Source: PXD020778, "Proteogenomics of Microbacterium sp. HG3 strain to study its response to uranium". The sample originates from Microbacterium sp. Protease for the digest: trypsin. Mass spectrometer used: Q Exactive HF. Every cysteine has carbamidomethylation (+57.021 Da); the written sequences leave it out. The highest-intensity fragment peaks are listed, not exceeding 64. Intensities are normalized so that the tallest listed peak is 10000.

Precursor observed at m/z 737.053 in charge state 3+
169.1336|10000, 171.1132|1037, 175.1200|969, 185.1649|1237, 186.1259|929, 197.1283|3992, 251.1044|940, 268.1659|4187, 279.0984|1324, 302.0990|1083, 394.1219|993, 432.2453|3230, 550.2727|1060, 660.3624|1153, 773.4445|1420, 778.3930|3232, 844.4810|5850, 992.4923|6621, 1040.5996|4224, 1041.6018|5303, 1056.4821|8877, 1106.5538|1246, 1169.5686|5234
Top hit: RFVM(+15.99)IDYDLPVALLDDAVK (confidence 90%)
PTMs: oxidation on M4; Elemental formula: C101H161N23O30S; Intensity explained: 93%; Bonds covered: 7 of 18; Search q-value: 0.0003; Protein: ATP phosphoribosyltransferase (hisG, A0AAJ5VED9); Location: 207-225
Annotated peaks:
169.1336|10000 internal PV-CO, 171.1132|1037 internal VA, 175.1200|969 ?, 185.1649|1237 ?, 186.1259|929 ?, 197.1283|3992 internal PV, 251.1044|940 internal DY-CO, 268.1659|4187 internal PVA, 279.0984|1324 internal DY, 302.0990|1083 internal DDA, 394.1219|993 internal DYD, 432.2453|3230 y4+, 550.2727|1060 ?, 660.3624|1153 y6+, 773.4445|1420 y7+, 778.3930|3232 b6+, 844.4810|5850 y8+, 992.4923|6621 b8-CH4SO+, 1040.5996|4224 y10+, 1041.6018|5303 y10+ 13C, 1056.4821|8877 b8+, 1106.5538|1246 ?, 1169.5686|5234 b9+